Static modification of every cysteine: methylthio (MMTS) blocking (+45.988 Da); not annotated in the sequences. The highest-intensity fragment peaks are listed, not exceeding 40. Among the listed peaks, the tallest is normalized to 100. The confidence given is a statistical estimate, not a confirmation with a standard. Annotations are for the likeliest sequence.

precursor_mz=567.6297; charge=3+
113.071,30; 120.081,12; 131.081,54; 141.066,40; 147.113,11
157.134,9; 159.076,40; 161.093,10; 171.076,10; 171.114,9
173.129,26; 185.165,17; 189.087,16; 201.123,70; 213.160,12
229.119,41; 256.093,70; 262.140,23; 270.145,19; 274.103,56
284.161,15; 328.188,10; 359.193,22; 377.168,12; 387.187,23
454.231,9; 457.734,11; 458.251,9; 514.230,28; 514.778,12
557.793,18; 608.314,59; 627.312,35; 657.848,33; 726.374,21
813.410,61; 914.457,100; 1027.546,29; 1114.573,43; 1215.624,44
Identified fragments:
- 131.081: a2
- 141.066: b2-H2O
- 147.113: y1
- 159.076: b2
- 173.129: internal VT-CO
- 185.165: internal LV-CO
- 189.087: y3++
- 201.123: internal VT
- 213.160: internal LV
- 229.119: internal DL
- 256.093: b3-H2O
- 262.140: y2
- 274.103: b3
- 328.188: internal DLV
- 359.193: a4
- 377.168: y3
- 387.187: b4
- 457.734: y8++
- 514.230: y4
- 557.793: y10++
- 608.314: y11++
- 627.312: y5
- 657.848: y12++
- 726.374: y6
- 813.410: y7
- 914.457: y8
- 1027.546: y9
- 1114.573: y10
- 1215.624: y11
Hits: {"GTDLVTSLTSVLHDDK": "high, 99%"}
Modified residues: none
Bonds covered: 14 of 15
Order taken from the database: G1-T2

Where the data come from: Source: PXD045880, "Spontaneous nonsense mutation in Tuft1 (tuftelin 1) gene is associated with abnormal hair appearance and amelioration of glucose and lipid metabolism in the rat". The sample was sourced from Rattus norvegicus. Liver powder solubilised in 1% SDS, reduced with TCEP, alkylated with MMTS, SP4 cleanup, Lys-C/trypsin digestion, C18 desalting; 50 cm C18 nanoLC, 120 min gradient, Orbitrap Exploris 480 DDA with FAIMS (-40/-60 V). Experimental condition: strain: BXH6 recombinant inbred; material: liver; genotype: Tuft1 nonsense mutant. For digestion, trypsin was used. The instrument in this experiment was Orbitrap Exploris 480; ions were fragmented by HCD.